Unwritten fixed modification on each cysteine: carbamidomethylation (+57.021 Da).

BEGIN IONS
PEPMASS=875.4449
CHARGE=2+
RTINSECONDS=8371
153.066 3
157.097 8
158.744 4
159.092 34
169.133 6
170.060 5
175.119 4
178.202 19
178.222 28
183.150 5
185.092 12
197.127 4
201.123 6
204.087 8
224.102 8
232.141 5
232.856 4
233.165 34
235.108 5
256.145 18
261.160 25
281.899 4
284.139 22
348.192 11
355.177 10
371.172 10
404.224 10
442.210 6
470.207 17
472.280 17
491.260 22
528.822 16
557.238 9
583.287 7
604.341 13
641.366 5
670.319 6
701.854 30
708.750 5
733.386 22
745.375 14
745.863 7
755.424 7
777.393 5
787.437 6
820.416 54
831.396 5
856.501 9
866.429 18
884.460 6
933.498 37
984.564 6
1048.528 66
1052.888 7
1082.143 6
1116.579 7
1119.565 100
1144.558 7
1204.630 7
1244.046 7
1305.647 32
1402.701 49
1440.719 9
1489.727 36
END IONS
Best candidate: IFSPWADLSELSATGR
Est. probability: 0.99
Other candidates: n/a
Mods: none | Calculated mass: 1748.8733 Da | Error: +1.1 ppm | Bonds covered: 13 of 15 | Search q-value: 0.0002 | Order taken from the database: I1-F2, A13-T14
Fragment matches: 157.097 int(SP-CO), 159.092 immonium W, 175.119 y1, 185.092 int(SP), 201.123 int(LS), 232.141 y2, 233.165 a2, 235.108 int(FS), 256.145 int(PW-CO), 261.160 b2, 284.139 int(PW), 348.192 b3, 355.177 int(PWA), 371.172 int(SPW), 404.224 y4, 442.210 int(SPWA), 470.207 int(PWAD), 491.260 y5, 583.287 int(PWADL), 604.341 y6, 670.319 int(PWADLS), 701.854 y13++, 733.386 y7, 745.375 y14++, 820.416 y8, 866.429 precursor-H2O++, 933.498 y9, 1048.528 y10, 1119.565 y11, 1305.647 y12, 1402.701 y13, 1489.727 y14

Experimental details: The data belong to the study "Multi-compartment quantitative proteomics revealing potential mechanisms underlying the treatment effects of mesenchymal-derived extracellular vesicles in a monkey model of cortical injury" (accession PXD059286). The sample is from Macaca mulatta. Sample details: material: depleted plasma; health: cortical injury of primary motor cortex; time: 14 days after injury (before second infusion). Digestion: trypsin. MS2 spectra: HCD, acquired on Orbitrap Fusion Lumos.